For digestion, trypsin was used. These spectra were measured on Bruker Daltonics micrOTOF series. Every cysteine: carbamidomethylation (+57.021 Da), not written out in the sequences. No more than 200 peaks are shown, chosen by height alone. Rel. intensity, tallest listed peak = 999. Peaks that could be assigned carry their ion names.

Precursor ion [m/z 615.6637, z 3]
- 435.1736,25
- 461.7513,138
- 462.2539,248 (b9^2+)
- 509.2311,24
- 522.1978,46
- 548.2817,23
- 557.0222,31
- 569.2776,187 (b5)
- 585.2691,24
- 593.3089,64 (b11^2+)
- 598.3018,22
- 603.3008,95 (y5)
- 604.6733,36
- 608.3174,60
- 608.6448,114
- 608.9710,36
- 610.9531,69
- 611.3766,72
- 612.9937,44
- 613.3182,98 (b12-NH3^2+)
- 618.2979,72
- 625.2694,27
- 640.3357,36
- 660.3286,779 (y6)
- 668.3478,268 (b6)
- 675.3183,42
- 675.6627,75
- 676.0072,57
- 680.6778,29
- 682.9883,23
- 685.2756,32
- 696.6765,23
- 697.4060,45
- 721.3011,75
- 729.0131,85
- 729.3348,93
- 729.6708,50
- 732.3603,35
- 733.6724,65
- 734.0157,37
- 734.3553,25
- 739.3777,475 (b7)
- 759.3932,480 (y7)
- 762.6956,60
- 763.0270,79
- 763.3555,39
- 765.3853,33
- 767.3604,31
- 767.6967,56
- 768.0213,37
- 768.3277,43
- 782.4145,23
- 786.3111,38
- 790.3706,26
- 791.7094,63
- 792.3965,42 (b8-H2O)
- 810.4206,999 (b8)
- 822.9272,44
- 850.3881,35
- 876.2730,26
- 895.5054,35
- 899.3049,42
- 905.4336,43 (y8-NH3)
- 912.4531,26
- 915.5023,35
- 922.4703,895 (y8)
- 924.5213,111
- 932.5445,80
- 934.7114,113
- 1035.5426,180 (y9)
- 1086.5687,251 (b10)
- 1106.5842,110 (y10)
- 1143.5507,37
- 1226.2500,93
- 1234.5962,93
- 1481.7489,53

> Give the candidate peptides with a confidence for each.
1. RNPSNVAAIYVGNENVK, very strong, 99%

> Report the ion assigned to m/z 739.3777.
m/z 739.3777, ion b7, the first 7 residues (RNPSNVA), charge 1+.

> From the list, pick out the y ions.
y5, y6, y7, y8, y9 and y10.

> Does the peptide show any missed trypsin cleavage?
The peptide has 1, after R1.